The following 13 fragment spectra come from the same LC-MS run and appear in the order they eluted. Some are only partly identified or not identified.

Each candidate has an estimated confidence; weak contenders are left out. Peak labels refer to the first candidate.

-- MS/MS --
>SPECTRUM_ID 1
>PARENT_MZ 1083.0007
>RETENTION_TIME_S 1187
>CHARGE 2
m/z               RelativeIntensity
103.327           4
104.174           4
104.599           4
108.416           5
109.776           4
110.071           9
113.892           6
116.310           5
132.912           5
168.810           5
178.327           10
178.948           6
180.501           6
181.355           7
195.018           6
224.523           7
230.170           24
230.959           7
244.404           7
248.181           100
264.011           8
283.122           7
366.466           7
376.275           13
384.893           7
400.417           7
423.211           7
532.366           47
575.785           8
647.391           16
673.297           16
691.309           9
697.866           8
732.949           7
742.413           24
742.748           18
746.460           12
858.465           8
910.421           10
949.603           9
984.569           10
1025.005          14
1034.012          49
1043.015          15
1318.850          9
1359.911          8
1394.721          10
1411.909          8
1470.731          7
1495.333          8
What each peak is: 376.275 (y1+); 532.366 (y3+); 647.391 (y4+); 746.460 (y5+); 984.569 (y7+); 1394.721 (y11+); 697.866 (y11++); 673.297 (b5-H3PO4+); 1034.012 (parent-H3PO4++); 110.071 (immonium H); 230.170 (tag ion)
Best hit: [+229.1629]-GSS[+79.9663]DDHGSEHTVDGVK[+229.1629] (prob. 0.55); [+229.1629]-GS[+79.9663]SDDHGSEHTVDGVK[+229.1629] (prob. 0.35)
Organism: Mus musculus

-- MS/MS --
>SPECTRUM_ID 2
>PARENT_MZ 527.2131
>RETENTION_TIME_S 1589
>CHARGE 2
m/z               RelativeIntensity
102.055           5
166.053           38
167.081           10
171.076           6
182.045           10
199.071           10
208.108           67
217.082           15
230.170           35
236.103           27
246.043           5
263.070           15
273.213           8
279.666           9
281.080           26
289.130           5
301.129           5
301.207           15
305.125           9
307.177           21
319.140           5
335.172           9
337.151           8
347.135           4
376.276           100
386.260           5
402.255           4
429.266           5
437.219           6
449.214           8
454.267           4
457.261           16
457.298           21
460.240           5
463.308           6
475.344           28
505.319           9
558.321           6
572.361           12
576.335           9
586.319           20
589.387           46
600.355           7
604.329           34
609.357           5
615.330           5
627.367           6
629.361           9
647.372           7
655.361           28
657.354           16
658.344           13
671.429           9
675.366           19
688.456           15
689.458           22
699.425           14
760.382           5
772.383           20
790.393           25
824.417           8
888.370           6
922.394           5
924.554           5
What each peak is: 166.053 (y1+); 281.080 (y2+); 301.207 (b1+); 888.370 (b6+); 102.055 (y1-CH4SO+); 217.082 (y2-CH4SO+); 263.070 (y2-H2O+); 457.261 (b3-H3PO4+); 604.329 (b4-H3PO4+); 675.366 (b5-H3PO4+); 790.393 (b6-H3PO4+); 273.213 (a1+); 230.170 (tag ion)
Best hit: [+229.1629]-ASS[+79.9663]FADM[+15.9949] (prob. 0.75); [+229.1629]-AS[+79.9663]SFADM[+15.9949] (prob. 0.25)
Organism: Mus musculus

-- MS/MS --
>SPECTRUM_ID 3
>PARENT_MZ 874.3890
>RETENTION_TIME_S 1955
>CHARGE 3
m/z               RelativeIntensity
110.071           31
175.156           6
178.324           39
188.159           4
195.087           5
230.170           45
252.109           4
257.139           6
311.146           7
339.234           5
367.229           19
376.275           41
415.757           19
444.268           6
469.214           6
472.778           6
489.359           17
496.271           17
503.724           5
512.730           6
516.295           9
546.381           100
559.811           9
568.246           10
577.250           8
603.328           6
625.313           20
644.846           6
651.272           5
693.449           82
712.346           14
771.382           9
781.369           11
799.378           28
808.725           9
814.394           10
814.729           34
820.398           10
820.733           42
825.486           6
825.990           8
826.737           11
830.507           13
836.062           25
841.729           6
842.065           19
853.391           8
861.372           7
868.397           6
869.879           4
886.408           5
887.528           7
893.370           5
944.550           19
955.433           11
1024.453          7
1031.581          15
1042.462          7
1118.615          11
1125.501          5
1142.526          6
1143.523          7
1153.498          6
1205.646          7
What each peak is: 376.275 (y1+); 489.359 (y2+); 546.381 (y3+); 693.449 (y4+); 830.507 (y5+); 415.757 (y5++); 887.528 (y6+); 444.268 (y6++); 944.550 (y7+); 472.778 (y7++); 1031.581 (y8+); 516.295 (y8++); 1118.615 (y9+); 559.811 (y9++); 1205.646 (y10+); 603.328 (y10++); 367.229 (b1+); 496.271 (b2+); 625.313 (b3+); 712.346 (b4+); 799.378 (b5+); 886.408 (b6+); 781.369 (b5-H2O+); 955.433 (b7-H2O+); 1042.462 (b8-H3PO4+); 339.234 (a1+); 771.382 (a5+); 841.729 (parent-H3PO4+++); 195.087 (GH internal); 252.109 (GGH internal); 110.071 (immonium H); 230.170 (tag ion)
Best hit: [+229.1629]-HEESSSSS[+79.9663]EM[+15.9949]SSSGGHFGLK[+229.1629] (prob. 0.50); [+229.1629]-HEESSSS[+79.9663]SEM[+15.9949]SSSGGHFGLK[+229.1629] (prob. 0.45)
Organism: Mus musculus

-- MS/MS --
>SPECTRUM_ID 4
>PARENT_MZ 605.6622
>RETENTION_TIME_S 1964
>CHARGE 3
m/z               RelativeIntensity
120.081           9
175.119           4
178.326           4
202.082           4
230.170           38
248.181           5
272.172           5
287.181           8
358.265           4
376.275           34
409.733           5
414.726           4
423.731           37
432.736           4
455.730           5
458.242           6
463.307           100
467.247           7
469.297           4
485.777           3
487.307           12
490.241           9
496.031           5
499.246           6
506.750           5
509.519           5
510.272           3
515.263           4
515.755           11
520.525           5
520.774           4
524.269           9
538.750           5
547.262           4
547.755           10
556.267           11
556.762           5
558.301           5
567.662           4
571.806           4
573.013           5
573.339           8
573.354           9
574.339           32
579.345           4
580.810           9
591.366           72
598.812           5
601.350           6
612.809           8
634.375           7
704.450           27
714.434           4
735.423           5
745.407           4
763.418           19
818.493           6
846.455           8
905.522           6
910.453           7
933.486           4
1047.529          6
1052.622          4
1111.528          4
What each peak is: 376.275 (y1+); 463.307 (y2+); 591.366 (y3+); 704.450 (y4+); 818.493 (y5+); 905.522 (y6+); 487.307 (b2+); 634.375 (b3+); 763.418 (b4+); 910.453 (b5+); 455.730 (b5++); 499.246 (b6++); 1111.528 (b7+); 556.267 (b7++); 612.809 (b8++); 358.265 (y1-H2O+); 573.354 (y3-H2O+); 574.339 (y3-NH3+); 287.181 (y3-H2O++); 469.297 (b2-H2O+); 745.407 (b4-H2O+); 846.455 (b5-CH4SO+); 933.486 (b6-CH4SO+); 490.241 (b6-H2O++); 1047.529 (b7-CH4SO+); 547.262 (b7-H2O++); 547.755 (b7-NH3++); 735.423 (a4+); 202.082 (SN internal); 120.081 (immonium F); 230.170 (tag ion)
Best hit: K[+229.1629]EFEM[+15.9949]SNLQSK[+229.1629] (prob. 0.75); [+229.1629]-KEFEM[+15.9949]SNLQSK[+229.1629] (prob. 0.25)

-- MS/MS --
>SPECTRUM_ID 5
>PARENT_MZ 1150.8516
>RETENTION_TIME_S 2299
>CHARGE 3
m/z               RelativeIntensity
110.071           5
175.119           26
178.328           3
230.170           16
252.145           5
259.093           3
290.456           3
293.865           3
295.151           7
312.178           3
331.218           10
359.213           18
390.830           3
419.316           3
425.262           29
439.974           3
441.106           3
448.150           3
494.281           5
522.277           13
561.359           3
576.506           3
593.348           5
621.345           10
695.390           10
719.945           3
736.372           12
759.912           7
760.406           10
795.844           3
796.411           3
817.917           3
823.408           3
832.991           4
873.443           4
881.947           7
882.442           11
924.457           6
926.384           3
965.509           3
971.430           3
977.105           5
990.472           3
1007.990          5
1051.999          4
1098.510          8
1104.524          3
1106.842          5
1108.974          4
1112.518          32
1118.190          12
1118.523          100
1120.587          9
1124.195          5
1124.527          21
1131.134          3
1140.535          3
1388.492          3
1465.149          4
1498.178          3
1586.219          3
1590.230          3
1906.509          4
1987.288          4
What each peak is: 175.119 (y1+); 312.178 (y2+); 425.262 (y3+); 796.411 (y6+); 924.457 (y7+); 1120.587 (y9+); 695.390 (y11++); 759.912 (y12++); 881.947 (y14++); 1007.990 (y16++); 359.213 (b1+); 522.277 (b2+); 621.345 (b3+); 736.372 (b4+); 295.151 (y2-NH3+); 795.844 (b12-H3PO4++); 331.218 (a1+); 494.281 (a2+); 593.348 (a3+); 1118.190 (parent-H3PO4+++); 259.093 (EE internal); 110.071 (immonium H); 230.170 (tag ion); 760.406 (y12++ isotope); 882.442 (y14++ isotope)
Best hit: [+229.1629]-EYVN[+0.9840]S[+79.9663]TSEESHDEDEIRPVQQQDLHR (prob. 0.85)
Molecular formula: C137[13C]4H218N40[15N]O58P | Calculated monoisotopic mass: 3449.5212 Da | Organism: Mus musculus | Order not shown by the fragments: S5-S10, H11-D12, E13-D14, I16-R17, P18-V19, Q21-D23

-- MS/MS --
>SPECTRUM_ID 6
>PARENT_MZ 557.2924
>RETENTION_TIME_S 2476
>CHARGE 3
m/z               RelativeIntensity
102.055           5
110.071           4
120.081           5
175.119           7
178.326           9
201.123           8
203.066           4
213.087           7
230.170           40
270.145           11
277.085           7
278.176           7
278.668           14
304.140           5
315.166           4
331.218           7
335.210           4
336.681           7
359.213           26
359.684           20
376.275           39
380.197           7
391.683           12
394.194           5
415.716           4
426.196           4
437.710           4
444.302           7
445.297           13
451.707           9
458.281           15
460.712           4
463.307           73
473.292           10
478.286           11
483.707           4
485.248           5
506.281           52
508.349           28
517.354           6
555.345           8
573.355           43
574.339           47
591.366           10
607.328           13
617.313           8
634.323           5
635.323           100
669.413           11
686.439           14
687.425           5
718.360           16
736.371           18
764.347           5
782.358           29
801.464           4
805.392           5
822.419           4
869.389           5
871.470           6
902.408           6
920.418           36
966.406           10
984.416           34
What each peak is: 376.275 (y1+); 463.307 (y2+); 591.366 (y3+); 801.464 (y5+); 359.213 (b1+); 506.281 (b2+); 635.323 (b3+); 782.358 (b4+); 869.389 (b5+); 966.406 (b6+); 445.297 (y2-H2O+); 573.355 (y3-H2O+); 574.339 (y3-NH3+); 686.439 (y4-H2O+); 687.425 (y4-NH3+); 871.470 (y6-NH3+); 617.313 (b3-H2O+); 718.360 (b4-CH4SO+); 764.347 (b4-H2O+); 805.392 (b5-CH4SO+); 902.408 (b6-CH4SO+); 331.218 (a1+); 478.286 (a2+); 607.328 (a3+); 277.085 (EM[+15.9949] internal); 426.196 (SN[-17.0265]LQ internal); 102.055 (immonium E); 120.081 (immonium F); 230.170 (tag ion)
Best hit: [+229.1629]-EFEM[+15.9949]SN[-17.0265]LQSK[+229.1629] (prob. 0.75)

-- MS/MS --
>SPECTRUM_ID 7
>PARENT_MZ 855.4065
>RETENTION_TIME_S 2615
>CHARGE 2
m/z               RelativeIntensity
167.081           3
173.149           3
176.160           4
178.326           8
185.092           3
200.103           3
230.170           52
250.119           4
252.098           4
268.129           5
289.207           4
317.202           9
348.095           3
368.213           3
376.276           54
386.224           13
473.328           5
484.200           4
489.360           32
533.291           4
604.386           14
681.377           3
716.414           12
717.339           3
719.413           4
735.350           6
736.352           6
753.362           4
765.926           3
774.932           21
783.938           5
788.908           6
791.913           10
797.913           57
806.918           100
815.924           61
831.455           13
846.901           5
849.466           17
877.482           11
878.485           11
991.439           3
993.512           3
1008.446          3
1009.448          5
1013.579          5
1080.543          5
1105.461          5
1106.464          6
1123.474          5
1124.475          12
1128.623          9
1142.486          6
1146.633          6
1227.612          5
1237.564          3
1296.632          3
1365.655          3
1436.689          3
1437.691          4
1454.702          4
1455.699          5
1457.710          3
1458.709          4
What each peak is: 376.276 (y1+); 489.360 (y2+); 604.386 (y3+); 719.413 (y4+); 877.482 (y6+); 317.202 (b1+); 1142.486 (y8-NH3+); 386.224 (b2-H2O+); 533.291 (b3-H2O+); 735.350 (b5-H3PO4+); 1008.446 (b8-H3PO4+); 1123.474 (b9-H3PO4+); 289.207 (a1+); 230.170 (tag ion); 878.485 (y6+ isotope)
Best hit: [+229.1629]-SSFS[+79.9663]N[+0.9840]SADDIK[+229.1629] (prob. 0.80)

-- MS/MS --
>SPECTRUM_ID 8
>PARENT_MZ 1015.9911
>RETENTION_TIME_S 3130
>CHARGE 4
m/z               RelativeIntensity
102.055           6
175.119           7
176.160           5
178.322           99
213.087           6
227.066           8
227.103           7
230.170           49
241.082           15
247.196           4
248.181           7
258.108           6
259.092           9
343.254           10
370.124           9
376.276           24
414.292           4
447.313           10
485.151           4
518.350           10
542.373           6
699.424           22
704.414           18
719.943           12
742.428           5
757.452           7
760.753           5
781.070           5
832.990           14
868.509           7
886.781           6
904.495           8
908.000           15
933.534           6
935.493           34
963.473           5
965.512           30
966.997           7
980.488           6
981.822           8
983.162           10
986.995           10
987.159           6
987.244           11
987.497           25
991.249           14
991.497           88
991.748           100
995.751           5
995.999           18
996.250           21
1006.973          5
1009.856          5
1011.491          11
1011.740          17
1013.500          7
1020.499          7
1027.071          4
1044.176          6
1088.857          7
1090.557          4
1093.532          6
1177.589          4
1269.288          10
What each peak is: 376.276 (y1+); 447.313 (y2+); 518.350 (y3+); 704.414 (y5+); 904.495 (y7+); 1090.557 (y9+); 1177.589 (y10+); 343.254 (b1+); 414.292 (b2+); 699.424 (b5+); 757.452 (b10++); 908.000 (b13++); 965.512 (b14++); 991.249 (parent-H3PO4++++); 1011.491 (parent-NH3++++); 258.108 (GEA internal); 102.055 (immonium E); 230.170 (tag ion); 991.497 (parent-H3PO4++++ isotope); 991.748 (parent-H3PO4++++ 2nd isotope); 1011.740 (parent-NH3++++ isotope)
Best hit: [+229.1629]-LAGLDINK[+229.1629]TEGEDDGQRS[+79.9663]STEQSGEAQ[+0.9840]GEAAK[+229.1629] as its M+1 isotope (prob. 0.90)
Molecular formula: C155[13C]12H275N43[15N]3O68P | Calculated monoisotopic mass: 4058.9526 Da | Organism: Mus musculus | Order not shown by the fragments: G3-D5, I6-E10, G11-D13, G15-Q22, G24-E25, A26-Q27, G28-E29

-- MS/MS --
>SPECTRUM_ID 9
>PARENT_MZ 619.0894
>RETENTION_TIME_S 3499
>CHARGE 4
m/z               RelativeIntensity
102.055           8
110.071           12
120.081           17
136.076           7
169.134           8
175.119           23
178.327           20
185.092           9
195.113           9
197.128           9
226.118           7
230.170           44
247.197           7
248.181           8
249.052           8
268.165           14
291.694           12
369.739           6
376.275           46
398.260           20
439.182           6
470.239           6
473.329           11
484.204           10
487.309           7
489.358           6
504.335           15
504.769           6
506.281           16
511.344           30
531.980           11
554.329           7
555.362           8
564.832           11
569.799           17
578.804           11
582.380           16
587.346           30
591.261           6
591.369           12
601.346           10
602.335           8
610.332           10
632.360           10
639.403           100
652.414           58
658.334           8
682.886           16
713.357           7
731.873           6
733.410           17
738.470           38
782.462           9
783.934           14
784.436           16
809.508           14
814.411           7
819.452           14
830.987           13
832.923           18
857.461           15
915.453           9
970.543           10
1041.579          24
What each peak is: 175.119 (y1+); 555.362 (y5+); 652.414 (y6+); 731.873 (y13++); 832.923 (y15++); 398.260 (b2+); 511.344 (b3+); 582.380 (b4+); 639.403 (b5+); 738.470 (b6+); 809.508 (b7+); 632.360 (y12-H3PO4++); 682.886 (y13-H3PO4++); 733.410 (y14-H3PO4++); 783.934 (y15-H3PO4++); 819.452 (b15-NH3++); 195.113 (PP internal); 268.165 (PAV internal); 230.170 (tag ion); 784.436 (y15-H3PO4++ isotope)
Best hit: [+229.1629]-PAIAGVATTTSLRADS[+79.9663]PPAVIR (prob. 0.90); [+229.1629]-PAIAGVATTTS[+79.9663]LRADSPPAVIR (prob. 0.05)
Molecular formula: C102[13C]4H183N29[15N]O35P | Calculated monoisotopic mass: 2472.3304 Da | Organism: Mus musculus | Order not shown by the fragments: P1-A2, T10-S16, P18-I21

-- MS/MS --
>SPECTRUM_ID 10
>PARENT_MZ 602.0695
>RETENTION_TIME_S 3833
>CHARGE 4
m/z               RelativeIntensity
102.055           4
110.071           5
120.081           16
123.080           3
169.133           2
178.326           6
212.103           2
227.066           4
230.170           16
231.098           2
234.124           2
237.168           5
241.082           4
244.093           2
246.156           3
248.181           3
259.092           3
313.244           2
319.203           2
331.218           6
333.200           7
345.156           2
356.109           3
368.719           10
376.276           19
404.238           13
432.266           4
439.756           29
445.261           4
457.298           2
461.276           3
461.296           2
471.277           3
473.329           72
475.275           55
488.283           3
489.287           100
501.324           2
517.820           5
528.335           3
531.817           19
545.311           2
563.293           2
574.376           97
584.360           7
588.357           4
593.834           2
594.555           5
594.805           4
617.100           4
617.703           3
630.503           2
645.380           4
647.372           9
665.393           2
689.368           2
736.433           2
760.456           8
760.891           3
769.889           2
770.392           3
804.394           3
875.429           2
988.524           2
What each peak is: 376.276 (y1+); 473.329 (y2+); 237.168 (y2++); 457.298 (b2+); 528.335 (b3+); 665.393 (b4+); 333.200 (b4++); 736.433 (b5+); 368.719 (b5++); 404.238 (b6++); 439.756 (b7++); 475.275 (b8++); 531.817 (b9++); 588.357 (b10++); 645.380 (b11++); 231.098 (TE internal); 102.055 (immonium E); 110.071 (immonium H); 120.081 (immonium F); 230.170 (tag ion)
Best hit: [+229.1629]-VQAHAAAALINFTEDC[+45.9877]PK[+229.1629] as its M+2 isotope (prob. 0.98)
Molecular formula: C100[13C]8H173N25[15N]2O30S2 | Calculated monoisotopic mass: 2402.2492 Da | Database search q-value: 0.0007 | Organism: Mus musculus | Order not shown by the fragments: V1-Q2, F12-C16

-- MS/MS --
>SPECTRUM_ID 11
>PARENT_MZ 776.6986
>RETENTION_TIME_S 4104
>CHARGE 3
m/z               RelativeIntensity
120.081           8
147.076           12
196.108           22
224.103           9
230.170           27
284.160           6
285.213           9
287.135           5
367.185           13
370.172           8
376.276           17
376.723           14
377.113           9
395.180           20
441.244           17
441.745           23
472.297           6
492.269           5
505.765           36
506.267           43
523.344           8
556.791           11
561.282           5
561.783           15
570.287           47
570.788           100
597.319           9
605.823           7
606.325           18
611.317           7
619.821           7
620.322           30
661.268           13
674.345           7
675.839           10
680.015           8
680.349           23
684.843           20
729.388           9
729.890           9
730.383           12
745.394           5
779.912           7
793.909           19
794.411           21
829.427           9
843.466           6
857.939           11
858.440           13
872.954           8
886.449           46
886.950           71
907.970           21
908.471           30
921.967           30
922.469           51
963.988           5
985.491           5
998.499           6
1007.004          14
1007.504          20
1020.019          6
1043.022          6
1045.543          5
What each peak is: 147.076 (y1+); 472.297 (b2+); 730.383 (b4+); 843.466 (b5+); 729.388 (b10++); 793.909 (b11++); 829.427 (b12++); 857.939 (b13++); 886.449 (b14++); 921.967 (b15++); 287.135 (y3-H3PO4+); 1007.004 (b17-H3PO4++); 230.170 (tag ion); 729.890 (b10++ isotope); 794.411 (b11++ isotope); 858.440 (b13++ isotope); 886.950 (b14++ isotope); 922.469 (b15++ isotope); 1007.504 (b17-H3PO4++ isotope)
Best hit: [+229.1629]-ELEEISERLEEAGGATS[+79.9663]AQ (prob. 0.85); [+229.1629]-ELEEISERLEEAGGAT[+79.9663]SAQ (prob. 0.15)
Molecular formula: C90[13C]4H156N24[15N]O41P | Calculated monoisotopic mass: 2327.0733 Da | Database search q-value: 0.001 | Order not shown by the fragments: E1-L2, S6-E10, T16-A18

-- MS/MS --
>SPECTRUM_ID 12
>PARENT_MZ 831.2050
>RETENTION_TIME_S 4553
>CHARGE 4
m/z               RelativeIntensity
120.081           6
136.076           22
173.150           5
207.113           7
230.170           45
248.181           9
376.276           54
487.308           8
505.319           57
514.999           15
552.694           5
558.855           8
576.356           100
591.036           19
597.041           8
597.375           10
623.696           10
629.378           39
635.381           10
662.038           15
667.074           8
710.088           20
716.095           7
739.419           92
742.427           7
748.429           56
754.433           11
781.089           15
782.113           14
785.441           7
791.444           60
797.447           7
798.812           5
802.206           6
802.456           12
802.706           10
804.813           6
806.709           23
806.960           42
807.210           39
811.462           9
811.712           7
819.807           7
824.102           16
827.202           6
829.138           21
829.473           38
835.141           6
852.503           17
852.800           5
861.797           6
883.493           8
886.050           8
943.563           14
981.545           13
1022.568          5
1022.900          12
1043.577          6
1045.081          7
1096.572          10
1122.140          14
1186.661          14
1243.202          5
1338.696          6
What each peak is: 376.276 (y1+); 558.855 (b6++); 623.696 (b10+++); 662.038 (b11+++); 781.089 (b14+++); 824.102 (b15+++); 861.797 (b16+++); 487.308 (y2-NH3+); 886.050 (b10-H3PO4++); 943.563 (b11-H3PO4++); 1122.140 (b14-H3PO4++); 1186.661 (b15-H3PO4++); 1243.202 (b16-H3PO4++); 136.076 (immonium Y); 230.170 (tag ion)
Best hit: [+229.1629]-SVTK[+229.1629]LEK[+229.1629]S[+79.9663]IDDLEDELYAQK[+229.1629] as its M+1 isotope (prob. 0.20); [+229.1629]-SVTK[+229.1629]LEK[+229.1629]SIDDLEDELY[+79.9663]AQ[+0.9840]K[+229.1629] (prob. 0.05)

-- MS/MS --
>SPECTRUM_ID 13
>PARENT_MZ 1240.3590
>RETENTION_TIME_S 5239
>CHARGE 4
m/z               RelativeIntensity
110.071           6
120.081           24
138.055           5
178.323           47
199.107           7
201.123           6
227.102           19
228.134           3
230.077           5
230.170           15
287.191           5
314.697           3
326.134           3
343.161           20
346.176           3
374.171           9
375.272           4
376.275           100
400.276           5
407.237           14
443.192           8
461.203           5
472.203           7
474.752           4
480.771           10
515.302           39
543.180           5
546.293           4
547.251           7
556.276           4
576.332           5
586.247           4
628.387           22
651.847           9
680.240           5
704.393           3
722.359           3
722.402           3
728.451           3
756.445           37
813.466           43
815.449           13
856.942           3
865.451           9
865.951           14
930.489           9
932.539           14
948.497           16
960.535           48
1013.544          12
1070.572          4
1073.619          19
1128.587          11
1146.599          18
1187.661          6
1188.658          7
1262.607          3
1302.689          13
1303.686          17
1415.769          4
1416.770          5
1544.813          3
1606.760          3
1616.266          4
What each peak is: 376.275 (y1+); 722.402 (y3+); 948.497 (y5+); 474.752 (y5++); 1146.599 (y7+); 287.191 (b1+); 400.276 (b2+); 515.302 (b3+); 628.387 (b4+); 756.445 (b5+); 813.466 (b6+); 960.535 (b7+); 1073.619 (b8+); 1187.661 (b9+); 1302.689 (b10+); 1415.769 (b11+); 1544.813 (b12+); 576.332 (y2-H2O+); 704.393 (y3-H2O+); 930.489 (y5-H2O+); 1128.587 (y7-H2O+); 1606.760 (y26-NH3++); 728.451 (a5+); 932.539 (a7+); 199.107 (PT internal); 201.123 (SI internal); 227.102 (PE internal); 228.134 (LN internal); 230.077 (ND internal); 343.161 (LND internal); 374.171 (PEF internal); 461.203 (PEFS internal); 472.203 (NDLE internal); 110.071 (immonium H); 120.081 (immonium F); 230.170 (tag ion); 1188.658 (b9+ isotope); 1303.686 (b10+ isotope); 1416.770 (b11+ isotope)
Best hit: [+229.1629]-GLDLQGFLNDLENAPEFSIFVLHAC[+45.9877]AHNPTGTDPTPEQW[+31.9898]K[+229.1629] (prob. 0.40)

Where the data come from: The sample derives from Mus musculus. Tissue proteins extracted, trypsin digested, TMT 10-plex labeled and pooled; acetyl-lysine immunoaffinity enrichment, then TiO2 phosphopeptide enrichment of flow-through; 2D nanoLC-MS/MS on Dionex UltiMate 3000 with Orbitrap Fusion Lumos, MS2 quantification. Conditions of this sample: strain: C57BL/6J; material: quadriceps muscle; extract: TiO2 phosphopeptide enrichment (acetyl-lysine flow-through); sex: male; mixed groups: young, aged, aged + Corylin, pooled reference. Peptides were produced with trypsin as the protease. Run on Orbitrap Fusion Lumos.